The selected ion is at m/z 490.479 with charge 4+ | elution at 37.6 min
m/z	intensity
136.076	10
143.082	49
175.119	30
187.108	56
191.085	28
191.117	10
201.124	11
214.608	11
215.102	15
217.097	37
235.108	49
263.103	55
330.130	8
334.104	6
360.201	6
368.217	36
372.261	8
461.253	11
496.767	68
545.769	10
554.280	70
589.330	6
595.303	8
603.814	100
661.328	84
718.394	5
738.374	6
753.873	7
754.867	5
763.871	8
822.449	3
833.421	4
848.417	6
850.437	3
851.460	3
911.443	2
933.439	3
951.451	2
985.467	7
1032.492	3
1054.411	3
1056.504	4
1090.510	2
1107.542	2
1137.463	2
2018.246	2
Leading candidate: SMDVDLNQAHMEDTPKK (highly likely, 90%)
PTMs: none
Calculated monoisotopic mass: 1957.8874 Da
Share of listed intensity explained: 8%
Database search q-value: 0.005
Neutral mass: 1957.887 Da
Order taken from the database: S1-D3, D5-Q8, M11-T14, P15-K17
Interpreted peaks: 191.085 a2; 763.871 y13(2+); 372.261 y3; 985.467 y8; 334.104 b3; 848.417 y7; 754.867 y13-H2O(2+); 1056.504 y9

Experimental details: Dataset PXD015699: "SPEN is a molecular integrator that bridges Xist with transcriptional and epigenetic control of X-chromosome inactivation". Organism of origin: Mus musculus. Sample conditions: material: nuclear extract; extract: GFP-trap immunoprecipitate. Enzymatic digestion was performed using trypsin. Fragmentation was carried out by HCD, with Q Exactive HF-X as the instrument.